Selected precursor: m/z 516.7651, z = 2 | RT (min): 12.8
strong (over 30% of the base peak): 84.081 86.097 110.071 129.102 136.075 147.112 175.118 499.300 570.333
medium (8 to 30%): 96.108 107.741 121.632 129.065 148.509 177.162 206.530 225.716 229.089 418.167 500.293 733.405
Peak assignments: 175.118 (y_1) | 499.300 (y_4) | 570.333 (y_5) | 733.405 (y_6) | 129.065 (b_2) | 136.075 (Y immonium)
Putative peptide: AGGNYAPVQR (prob. 99%)
Mods: none
Bond coverage: 5 of 9
Species: Aspergillus brasiliensis
Order not shown by the fragments: A1-G2, G3-N4, P7-Q9

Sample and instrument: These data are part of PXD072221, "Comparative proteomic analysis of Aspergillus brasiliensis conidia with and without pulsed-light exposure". Organism of origin: Aspergillus brasiliensis CBS 101740. Digestion protease: trypsin. Acquisition instrument: Q Exactive HF.